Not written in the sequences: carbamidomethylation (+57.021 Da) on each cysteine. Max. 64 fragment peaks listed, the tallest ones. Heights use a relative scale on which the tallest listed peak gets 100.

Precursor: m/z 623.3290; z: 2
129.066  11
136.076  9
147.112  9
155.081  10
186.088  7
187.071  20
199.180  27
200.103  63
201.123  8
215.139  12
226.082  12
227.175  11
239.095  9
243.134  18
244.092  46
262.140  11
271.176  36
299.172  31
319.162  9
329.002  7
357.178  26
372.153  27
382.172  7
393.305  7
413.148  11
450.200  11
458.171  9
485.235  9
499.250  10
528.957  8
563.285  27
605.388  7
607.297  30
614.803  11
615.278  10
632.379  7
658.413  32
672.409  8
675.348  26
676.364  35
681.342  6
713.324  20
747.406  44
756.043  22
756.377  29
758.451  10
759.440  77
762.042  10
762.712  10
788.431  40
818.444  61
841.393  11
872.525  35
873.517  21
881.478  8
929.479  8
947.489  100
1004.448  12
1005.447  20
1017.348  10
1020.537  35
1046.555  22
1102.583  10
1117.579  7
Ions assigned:
147.112 → y1
262.140 → y2
319.162 → y3
450.200 → y4
563.285 → y5
676.364 → y6
747.406 → y7
818.444 → y8
947.489 → y9
1046.555 → y10
129.066 → b2
200.103 → b3
299.172 → b4
499.250 → b6
929.479 → y9-H2O
271.176 → a4
Interpretation: GAAVQ[+0.9840]AAILMGDK
Confidence: 99%
Also possible: none in contention
PTMs: deamidation on Q5
Backbone bonds with an ion: 11 of 12
Observed mass: 1244.643 Da
Residues whose order the peaks leave open: G1-A2

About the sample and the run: The analysed material came from Homo sapiens. These are HCD spectra.